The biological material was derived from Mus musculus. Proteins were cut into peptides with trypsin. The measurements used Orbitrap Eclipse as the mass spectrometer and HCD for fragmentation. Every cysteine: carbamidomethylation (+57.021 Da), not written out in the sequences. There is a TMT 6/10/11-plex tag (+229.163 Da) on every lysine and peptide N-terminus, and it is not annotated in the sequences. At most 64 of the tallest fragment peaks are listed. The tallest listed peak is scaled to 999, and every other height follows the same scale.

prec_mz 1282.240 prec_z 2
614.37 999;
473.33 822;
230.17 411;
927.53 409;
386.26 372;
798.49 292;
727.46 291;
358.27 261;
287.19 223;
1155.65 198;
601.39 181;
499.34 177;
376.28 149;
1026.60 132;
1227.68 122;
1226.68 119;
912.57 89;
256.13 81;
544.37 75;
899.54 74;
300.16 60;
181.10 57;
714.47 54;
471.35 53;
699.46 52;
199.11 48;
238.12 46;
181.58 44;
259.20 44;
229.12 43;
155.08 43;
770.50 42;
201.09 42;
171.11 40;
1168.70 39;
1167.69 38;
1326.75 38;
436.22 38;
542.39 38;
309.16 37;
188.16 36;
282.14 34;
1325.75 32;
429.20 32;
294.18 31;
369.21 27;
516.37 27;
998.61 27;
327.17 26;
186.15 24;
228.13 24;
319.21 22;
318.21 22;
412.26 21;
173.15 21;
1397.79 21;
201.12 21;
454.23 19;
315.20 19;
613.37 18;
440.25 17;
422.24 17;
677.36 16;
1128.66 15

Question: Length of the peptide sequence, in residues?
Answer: 22 residues long.

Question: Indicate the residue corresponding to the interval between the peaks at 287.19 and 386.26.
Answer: The gap equals 99.07 and corresponds to valine (V), which has a residue mass of 99.07.

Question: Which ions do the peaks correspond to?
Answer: 155.08 internal PG, 171.11 internal AV, 181.10 internal TP-H2O, 199.11 internal TP, 201.09 internal AE, 201.12 internal ID-CO, 229.12 internal ID, 230.17 intact tag, 238.12 internal PGT-H2O, 256.13 internal PGT, 259.20 a1+, 287.19 b1+, 300.16 internal DLA, 327.17 internal APGT, 358.27 a2+, 369.21 internal PTIG, 376.28 y1+, 386.26 b2+, 429.20 internal DLAE, 440.25 internal PTIGA, 454.23 internal PGTPT, 471.35 a3+, 473.33 y2+, 499.34 b3+, 544.37 y3+, 601.39 y4+, 614.37 b4+, 699.46 a5+, 714.47 y5+, 727.46 b5+, 770.50 a6+, 798.49 b6+, 899.54 a7+, 912.57 y7+, 927.53 b7+, 998.61 a8+, 1026.60 b8+, 1155.65 b9+, 1167.69 y10+, 1168.70 y10+ iso1, 1226.68 b10+, 1227.68 b10+ iso1, 1325.75 b11+, 1326.75 b11+ iso1

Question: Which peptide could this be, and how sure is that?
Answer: GVIDLAEVEAVAPGTPTIGAPK [0.99]

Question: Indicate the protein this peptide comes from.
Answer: Myotubularin-related protein 5 (Sbf1, Q6ZPE2), residues 1805 to 1826.

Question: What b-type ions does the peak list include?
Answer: b1, b2, b3, b4, b5, b6, b7, b8, b9, b10 and b11.

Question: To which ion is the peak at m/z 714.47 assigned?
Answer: m/z 714.47 represents y5+, namely the last 5 residues (IGAPK), charge 1+.

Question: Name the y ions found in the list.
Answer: y1, y2, y3, y4, y5, y7 and y10.